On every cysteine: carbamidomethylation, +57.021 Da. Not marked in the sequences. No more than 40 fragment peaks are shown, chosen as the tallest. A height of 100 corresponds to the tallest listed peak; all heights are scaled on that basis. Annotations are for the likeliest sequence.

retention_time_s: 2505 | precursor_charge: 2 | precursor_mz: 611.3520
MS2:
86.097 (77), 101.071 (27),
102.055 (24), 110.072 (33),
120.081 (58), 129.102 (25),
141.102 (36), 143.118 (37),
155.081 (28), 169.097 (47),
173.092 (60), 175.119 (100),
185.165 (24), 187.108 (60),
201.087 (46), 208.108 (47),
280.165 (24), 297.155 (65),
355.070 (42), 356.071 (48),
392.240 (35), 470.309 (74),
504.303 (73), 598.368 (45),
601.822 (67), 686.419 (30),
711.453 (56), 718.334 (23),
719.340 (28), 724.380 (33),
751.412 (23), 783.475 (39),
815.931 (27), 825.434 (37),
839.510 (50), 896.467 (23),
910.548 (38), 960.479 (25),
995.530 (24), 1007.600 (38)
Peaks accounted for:
86.097	Imm-L/I
101.071	Imm-Q
175.119	y1
187.108	a2
297.155	internal-PAQ
470.309	y4
504.303	y9^2+
598.368	y5
711.453	y6
839.510	y7
910.548	y8
1007.600	y9
ID: DVPAQLQPVVR (99%)
Modified residues: none
Formula: C54H92N16O16
Monoisotopic mass: 1220.6877 Da
Share of listed intensity explained: 41%
Bond coverage: 7 of 10
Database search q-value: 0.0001
Species: Frankia alni
Order not shown by the fragments: D1-V2, P8-V10
Likely interfering peptide: QPVATTMAFVR, charge 2, m/z 610.83; its peaks: y6 724.380, y7 825.434, y8 896.467, y9 995.530

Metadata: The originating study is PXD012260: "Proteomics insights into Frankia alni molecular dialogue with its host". In terms of species, the sample is from Frankia alni ACN14a. Sample conditions: strain: ACN14a. The sample was digested using trypsin. Instrument | Q Exactive.